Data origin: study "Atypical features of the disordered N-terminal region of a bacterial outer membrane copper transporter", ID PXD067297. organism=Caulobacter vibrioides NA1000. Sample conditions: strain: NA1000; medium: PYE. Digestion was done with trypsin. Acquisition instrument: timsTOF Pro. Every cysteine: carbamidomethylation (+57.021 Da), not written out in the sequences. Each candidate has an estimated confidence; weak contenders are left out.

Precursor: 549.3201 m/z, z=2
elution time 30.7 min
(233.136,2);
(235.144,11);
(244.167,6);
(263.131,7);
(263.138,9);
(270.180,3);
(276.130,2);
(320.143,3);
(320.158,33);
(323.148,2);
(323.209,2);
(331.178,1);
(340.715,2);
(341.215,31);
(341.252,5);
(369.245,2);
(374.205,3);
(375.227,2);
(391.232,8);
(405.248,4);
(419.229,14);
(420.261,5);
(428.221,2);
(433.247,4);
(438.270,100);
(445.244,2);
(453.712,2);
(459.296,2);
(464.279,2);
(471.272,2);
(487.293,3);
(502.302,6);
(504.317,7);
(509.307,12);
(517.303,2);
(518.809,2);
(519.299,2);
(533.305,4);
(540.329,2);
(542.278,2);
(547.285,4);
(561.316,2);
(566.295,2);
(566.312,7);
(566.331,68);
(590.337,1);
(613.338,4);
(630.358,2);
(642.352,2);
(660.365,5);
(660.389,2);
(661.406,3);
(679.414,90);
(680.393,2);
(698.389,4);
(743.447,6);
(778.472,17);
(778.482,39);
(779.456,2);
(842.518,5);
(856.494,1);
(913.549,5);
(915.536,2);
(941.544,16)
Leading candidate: GVYVLGAPPPK - 0.99
Modifications: none; Bond coverage: 8 of 10; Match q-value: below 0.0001; From protein: Aspartate-semialdehyde dehydrogenase (asd, A0A0H3C356); Location: 175-185; Measured neutral mass: 1096.626 Da
Fragment matches: 235.144: int VY-CO; 244.167: y2; 263.138: int VY; 270.180: int VLG; 320.158: b3; 323.209: y3-H2O; 341.215: y3; 391.232: a4; 419.229: b4; 420.261: y4-H2O; 433.247: int YVLG; 438.270: y4; 471.272: y9^2+; 509.307: y5; 566.331: y6; 642.352: b7-H2O; 660.365: b7; 679.414: y7; 778.482: y8; 941.544: y9